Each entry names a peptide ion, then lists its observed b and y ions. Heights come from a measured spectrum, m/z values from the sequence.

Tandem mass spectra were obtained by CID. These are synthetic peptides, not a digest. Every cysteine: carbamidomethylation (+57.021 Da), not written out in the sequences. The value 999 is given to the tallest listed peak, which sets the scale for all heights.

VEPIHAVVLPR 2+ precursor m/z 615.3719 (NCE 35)
229.118 20 b2
272.172 30 y2
326.171 20 b3
385.256 80 y3
396.248 160 y7(2+)
484.324 70 y4
501.316 999 y9(2+)
565.838 20 y10(2+)
576.314 50 b5
583.393 100 y5
647.351 40 b6
654.430 140 y6
746.420 30 b7
791.489 160 y7
845.488 30 b8
904.573 20 y8
958.572 30 b9
1001.625 110 y9

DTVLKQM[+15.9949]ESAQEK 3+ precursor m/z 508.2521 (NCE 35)
217.082 60 b2
316.150 30 b3
416.715 10 b7(2+)
419.684 20 y7(2+)
429.234 30 b4
475.251 40 y4
481.237 40 b8(2+)
483.713 20 y8(2+)
547.761 120 y9(2+)
562.283 50 y5
604.303 999 y10(2+)
653.837 480 y11(2+)
691.326 30 y6

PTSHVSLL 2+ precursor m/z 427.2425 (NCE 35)
132.102 191 y1
199.108 106 b2
245.186 531 y2
261.637 191 b5(2+)
305.153 659 b6(2+)
332.218 234 y3
361.695 999 b7(2+)
522.267 765 b5
609.299 723 b6
655.377 191 y6
722.383 850 b7
756.425 149 y7

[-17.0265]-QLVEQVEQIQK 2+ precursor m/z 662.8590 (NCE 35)
225.123 10 b2
275.171 110 y2
324.192 120 b3
372.716 10 y6(2+)
388.255 200 y3
436.745 20 y7(2+)
453.234 160 b4
501.267 320 y8(2+)
516.314 390 y4
550.801 230 y9(2+)
581.293 290 b5
607.343 20 y10(2+)
645.357 999 y5
680.361 729 b6
744.425 360 y6
809.404 300 b7
872.484 230 y7
937.463 90 b8
1001.526 100 y8
1050.547 579 b9
1178.605 120 b10